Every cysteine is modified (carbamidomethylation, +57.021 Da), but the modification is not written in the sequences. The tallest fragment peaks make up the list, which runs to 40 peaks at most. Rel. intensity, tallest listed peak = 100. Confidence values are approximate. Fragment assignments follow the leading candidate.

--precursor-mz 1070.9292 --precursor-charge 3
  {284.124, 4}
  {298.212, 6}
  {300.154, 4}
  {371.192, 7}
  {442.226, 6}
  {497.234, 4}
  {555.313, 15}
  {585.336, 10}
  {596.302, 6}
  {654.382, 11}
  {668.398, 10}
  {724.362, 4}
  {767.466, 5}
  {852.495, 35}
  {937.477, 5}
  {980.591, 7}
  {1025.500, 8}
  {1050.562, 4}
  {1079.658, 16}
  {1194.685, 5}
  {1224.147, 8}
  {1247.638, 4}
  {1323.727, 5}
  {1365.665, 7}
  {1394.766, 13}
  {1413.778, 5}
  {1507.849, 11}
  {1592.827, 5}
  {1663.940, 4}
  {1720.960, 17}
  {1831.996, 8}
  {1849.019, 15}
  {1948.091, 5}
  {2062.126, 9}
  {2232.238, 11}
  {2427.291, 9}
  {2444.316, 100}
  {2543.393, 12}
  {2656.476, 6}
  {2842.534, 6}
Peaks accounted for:
  284.124 int PDA
  298.212 b3
  300.154 int GEL
  371.192 int LAGE
  497.234 int PDAVN
  555.313 b6
  585.336 y5
  596.302 int PDAVNV
  668.398 b7
  767.466 b8
  852.495 y8
  980.591 y9
  1079.658 y10
  1194.685 y11
  1323.727 y12
  1394.766 y13
  1507.849 y14
  1663.940 y16
  1720.960 y17
  1831.996 y18-NH3
  1849.019 y18
  1948.091 y19
  2062.126 y20
  2232.238 y22
  2427.291 y24-NH3
  2444.316 y24
  2543.393 y25
  2656.476 y26
  2842.534 y28
Best candidate: LALAGELVPDAVNVQGGVIAEDVKPGLPLAER
Posterior probability: 99%
PTMs: none
Elemental formula: C143H240N38O45
Error: -0.1 ppm
Intensity explained: 85%
Order taken from the database: L1-L3, G5-E6, P9-D10, A11-V12, G17-V18, P25-L27, P28-R32

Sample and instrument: The sample was prepared from Streptomyces rimosus subsp. rimosus. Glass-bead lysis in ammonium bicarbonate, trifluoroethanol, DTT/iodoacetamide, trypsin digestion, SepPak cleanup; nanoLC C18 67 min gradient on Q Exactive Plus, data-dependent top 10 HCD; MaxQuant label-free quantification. Sample details: material: cells. Digested with trypsin. The software merged each recognised isotope cluster into one peak at charge 1.